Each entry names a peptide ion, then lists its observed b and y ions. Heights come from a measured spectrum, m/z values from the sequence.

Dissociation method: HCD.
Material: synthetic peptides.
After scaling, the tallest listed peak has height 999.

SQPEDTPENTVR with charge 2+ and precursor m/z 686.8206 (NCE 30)
(175.119 25) = y1
(216.098 247) = b2
(274.187 8) = y2
(313.151 2) = b3
(358.190 11) = y6(2+)
(375.235 11) = y3
(408.714 2) = y7(2+)
(442.193 5) = b4
(489.278 31) = y4
(579.275 999) = y10(2+)
(618.321 14) = y5
(658.268 6) = b6
(715.373 358) = y6
(816.421 184) = y7
(931.448 270) = y8
(1060.491 128) = y9
(1157.543 667) = y10

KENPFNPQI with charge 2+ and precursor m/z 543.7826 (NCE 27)
(132.102 139) = y1
(258.145 21) = b2
(260.160 53) = y2
(308.658 20) = b5(2+)
(357.213 660) = y3
(365.680 79) = b6(2+)
(372.188 217) = b3
(414.206 202) = b7(2+)
(469.241 40) = b4
(471.256 61) = y4
(478.235 18) = b8(2+)
(616.309 215) = b5
(715.377 81) = y6
(730.352 999) = b6
(827.405 48) = b7
(829.420 14) = y7
(955.463 224) = b8

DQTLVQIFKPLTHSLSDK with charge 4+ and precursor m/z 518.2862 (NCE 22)
(147.113 22) = y1
(244.093 277) = b2
(345.140 41) = b3
(462.598 14) = y12(3+)
(499.269 67) = y9(2+)
(505.284 116) = y13(3+)
(538.307 153) = y14(3+)
(576.001 215) = y15(3+)
(603.668 42) = b16(3+)
(609.684 999) = y16(3+)
(636.851 40) = y11(2+)
(693.393 57) = y12(2+)
(757.422 56) = y13(2+)
(806.956 51) = y14(2+)

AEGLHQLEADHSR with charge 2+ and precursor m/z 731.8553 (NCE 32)
(175.119 195) = y1
(201.087 127) = b2
(258.108 411) = b3
(262.151 99) = y2
(371.193 38) = b4
(399.210 999) = y3
(478.233 42) = y8(2+)
(508.251 458) = b5
(514.237 79) = y4
(546.763 914) = y9(2+)
(585.274 334) = y5
(603.305 63) = y10(2+)
(631.815 407) = y11(2+)
(636.310 320) = b6
(696.337 119) = y12(2+)
(714.317 465) = y6
(749.394 155) = b7
(827.401 809) = y7
(878.437 109) = b8
(949.474 38) = b9
(955.459 759) = y8
(1064.501 218) = b10
(1092.518 438) = y9
(1262.624 39) = y11
(1288.592 35) = b12

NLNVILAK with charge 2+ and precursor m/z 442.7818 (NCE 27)
(147.113 100) = y1
(218.150 151) = y2
(228.134 284) = b2
(329.218 3) = y6(2+)
(331.234 235) = y3
(342.177 54) = b3
(385.760 30) = y7(2+)
(444.318 198) = y4
(543.386 212) = y5
(554.330 8) = b5
(657.429 999) = y6
(667.414 14) = b6
(770.513 86) = y7

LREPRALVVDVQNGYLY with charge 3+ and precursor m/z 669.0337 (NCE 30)
(182.081 850) = y1
(270.192 18) = b2
(295.165 545) = y2
(399.235 132) = b3
(418.759 34) = b7(2+)
(458.229 19) = y3
(468.293 61) = b8(2+)
(496.288 53) = b4
(517.827 97) = b9(2+)
(575.341 999) = b10(2+)
(624.875 441) = b11(2+)
(688.904 909) = b12(2+)
(745.926 63) = b13(2+)
(774.436 570) = b14(2+)
(855.968 632) = b15(2+)
(912.510 138) = b16(2+)
(1149.674 20) = b10

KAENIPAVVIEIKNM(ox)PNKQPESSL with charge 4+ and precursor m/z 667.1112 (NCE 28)
(132.102 703) = y1
(200.139 103) = b2
(219.134 548) = y2
(306.166 79) = y3
(327.184 111) = b6(2+)
(362.703 99) = b7(2+)
(412.237 120) = b8(2+)
(443.225 68) = b4
(461.771 144) = b9(2+)
(532.261 400) = y5
(556.309 473) = b5
(556.311 473) = b15(3+)
(660.320 66) = y6
(694.846 104) = y12(2+)
(724.399 837) = b7
(751.388 280) = y13(2+)
(787.426 159) = b21(3+)
(788.415 129) = y7
(815.909 556) = y14(2+)
(823.467 999) = b8
(833.963 82) = b15(2+)
(845.448 163) = b23(3+)
(872.451 736) = y15(2+)
(921.985 266) = y16(2+)
(971.519 76) = y17(2+)
(999.511 151) = y9

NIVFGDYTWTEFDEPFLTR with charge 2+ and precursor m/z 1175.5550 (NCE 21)
(175.119 139) = y1
(228.134 677) = b2
(276.167 220) = y2
(327.203 999) = b3
(389.251 176) = y3
(474.271 318) = b4
(531.293 98) = b5
(633.372 977) = y5
(646.320 219) = b6
(762.414 341) = y6
(809.383 330) = b7
(877.441 400) = y7
(910.412 469) = y14(2+)
(910.430 469) = b8
(1012.457 902) = y16(2+)
(1024.510 547) = y8
(1061.991 819) = y17(2+)
(1096.510 251) = b9
(1153.552 568) = y9
(1197.557 156) = b10
(1254.600 872) = y10
(1326.600 161) = b11
(1440.679 639) = y11
(1473.668 74) = b12
(1541.727 547) = y12
(1588.695 135) = b13
(1704.790 150) = y13
(1717.738 246) = b14
(1819.817 69) = y14
(1876.839 319) = y15

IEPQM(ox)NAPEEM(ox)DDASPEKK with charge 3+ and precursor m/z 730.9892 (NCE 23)
(147.113 12) = y1
(243.134 524) = b2
(275.208 35) = y2
(330.190 20) = y6(2+)
(387.703 17) = y7(2+)
(468.245 10) = b4
(501.303 22) = y4
(518.734 18) = y9(2+)
(583.256 23) = y10(2+)
(588.335 11) = y5
(659.372 23) = y6
(696.303 114) = y12(2+)
(729.324 9) = b6
(731.822 100) = y13(2+)
(774.399 12) = y7
(788.843 43) = y14(2+)
(800.361 27) = b7
(862.361 71) = y15(2+)
(889.426 15) = y8
(926.390 23) = y16(2+)
(974.917 999) = y17(2+)
(1036.462 6) = y9
(1039.438 23) = y18(2+)
(1391.599 11) = y12

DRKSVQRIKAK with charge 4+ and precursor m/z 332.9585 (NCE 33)
(147.113 999) = y1
(218.150 740) = y2
(244.135 412) = b4(2+)
(272.135 596) = b2
(308.219 135) = y5(2+)
(371.228 296) = b9(3+)
(372.248 813) = y6(2+)
(394.907 304) = b10(3+)
(400.230 999) = b3
(421.782 583) = y7(2+)
(435.749 570) = b7(2+)
(465.298 417) = y8(2+)
(487.262 213) = b4
(492.291 259) = b8(2+)
(556.338 409) = b9(2+)
(743.489 200) = y6